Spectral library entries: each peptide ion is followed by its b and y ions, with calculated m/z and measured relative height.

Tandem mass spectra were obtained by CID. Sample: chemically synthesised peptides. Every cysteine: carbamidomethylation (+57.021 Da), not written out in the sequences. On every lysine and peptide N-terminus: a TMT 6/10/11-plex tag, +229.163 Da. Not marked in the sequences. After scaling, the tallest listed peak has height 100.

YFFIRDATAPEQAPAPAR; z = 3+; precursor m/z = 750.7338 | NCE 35
256.153,1 y5++; 343.209,8 y3; 393.234,15 b1; 414.246,3 y4; 468.749,13 y9++;
478.781,24 b5++; 504.267,4 y10++; 511.299,63 y5; 536.295,61 b6++; 540.302,14 b2;
571.813,8 b7++; 582.336,25 y6; 622.337,21 b8++; 657.856,38 b9++; 687.370,31 b3;
706.382,13 b10++; 710.394,56 y7; 725.873,8 y14++; 770.904,46 b11++; 782.416,10 y15++;
800.454,27 b4; 834.933,39 b12++; 839.437,13 y8; 855.950,25 y16++; 870.451,100 b13++;
918.978,11 b14++; 929.484,61 y17++; 936.490,99 y9; 954.496,35 b15++; 956.556,1 b5;
1003.023,4 b16++; 1007.527,20 y10; 1038.541,24 b17++; 1071.583,6 b6; 1108.575,11 y11;
1142.620,1 b7; 1179.612,39 y12; 1243.667,4 b8; 1294.639,14 y13; 1314.704,23 b9;
1540.800,3 b11; 1739.895,3 b13

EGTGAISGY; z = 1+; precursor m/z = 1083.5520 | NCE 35
359.213,9 b1; 416.234,6 b2; 517.282,13 b3; 574.303,32 b4; 645.341,100 b5;
725.346,3 y8; 758.425,85 b6; 845.457,48 b7; 902.478,29 b8

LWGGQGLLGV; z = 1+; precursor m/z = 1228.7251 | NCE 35
343.254,1 b1; 529.334,11 b2; 586.356,7 y6; 643.377,8 y7; 771.435,22 b5;
828.457,29 b6; 886.478,9 y9; 941.541,80 b7; 1054.625,100 b8; 1111.646,35 b9

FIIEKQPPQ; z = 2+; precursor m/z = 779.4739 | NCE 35
244.129,9 y2; 341.182,42 y3; 377.239,12 b1; 469.241,1 y4; 490.323,15 b2;
545.357,14 b5++; 591.358,1 y8++; 603.407,12 b3; 609.387,100 b6++; 657.913,34 b7++;
706.439,6 b8++; 732.449,16 b4; 826.498,12 y5; 955.541,12 y6; 1068.625,12 y7;
1089.707,15 b5; 1181.709,9 y8; 1217.766,84 b6

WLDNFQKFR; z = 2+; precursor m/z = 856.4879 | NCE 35
416.250,16 b1; 477.790,2 y5++; 529.334,9 b2; 534.811,46 y6++; 592.325,4 y7++;
644.361,100 b3; 648.867,3 y8++; 679.445,7 y3; 695.898,7 b7++; 758.403,12 b4;
769.432,19 b8++; 807.504,10 y4; 905.472,3 b5; 954.572,11 y5; 1033.530,5 b6;
1068.615,85 y6; 1183.642,17 y7; 1296.726,26 y8; 1390.788,3 b7; 1537.857,13 b8

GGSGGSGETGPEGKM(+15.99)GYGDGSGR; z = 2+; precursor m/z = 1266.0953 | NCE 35
376.194,47 y4; 491.221,6 y5; 545.288,6 b5; 548.242,2 y6; 632.320,5 b6;
689.342,2 b7; 711.306,7 y7; 768.327,13 y8; 818.384,30 b8; 857.407,2 y15++;
915.362,7 y9; 919.432,12 b9; 976.453,8 b10; 992.478,2 b17++; 993.955,1 y18++;
1020.988,2 b18++; 1022.466,1 y19++; 1050.976,6 y20++; 1073.506,6 b11; 1078.502,15 b19++;
1150.529,1 b21++; 1179.039,14 b22++; 1202.549,100 b12; 1329.642,46 y11; 1555.737,7 y13;
1612.759,9 y14; 1616.828,11 b14; 1713.806,23 y15; 1763.863,12 b15; 1820.885,4 b16;
1899.870,3 y17; 1983.948,9 b17; 1986.902,3 y18

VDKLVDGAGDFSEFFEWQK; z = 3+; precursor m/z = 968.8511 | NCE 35
329.239,3 b1; 345.710,2 y3++; 376.276,23 y1; 401.265,5 b3++; 444.266,18 b2;
457.807,7 b4++; 504.334,16 y2; 507.342,6 b5++; 557.300,2 y6++; 564.855,100 b6++;
593.366,7 b7++; 621.821,2 y7++; 628.884,6 b8++; 657.395,9 b9++; 665.337,4 y8++;
690.414,40 y3; 714.909,66 b10++; 738.872,2 y9++; 788.443,23 b11++; 796.385,5 y10++;
801.523,9 b3; 819.456,29 y4; 824.896,1 y11++; 831.959,20 b12++; 860.414,11 y12++;
888.925,5 y13++; 896.480,59 b13++; 914.608,13 b4; 970.014,1 b14++; 995.973,2 y15++;
1013.676,6 b5; 1043.548,31 b15++; 1052.515,2 y16++; 1108.070,62 b16++; 1113.593,20 y6;
1128.703,18 b6; 1185.724,3 b7; 1201.109,17 b17++; 1231.144,11 y17++; 1242.636,15 y7;
1256.761,4 b8; 1265.139,12 b18++; 1288.657,5 y18++; 1313.783,5 b9; 1329.668,12 y8;
1428.810,2 b10; 1476.736,21 y9; 1575.878,3 b11; 1591.763,2 y10; 1648.785,3 y11;
1662.910,2 b12; 1776.843,28 y13; 1791.953,1 b13; 1939.021,2 b14

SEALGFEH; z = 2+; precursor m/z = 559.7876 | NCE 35
285.119,7 y2; 317.202,1 b1; 432.188,4 y3; 446.245,7 b2; 489.209,11 y4;
517.282,12 b3; 602.293,5 y5; 630.366,18 b4; 673.330,4 y6; 687.387,26 b5;
834.456,36 b6; 963.498,100 b7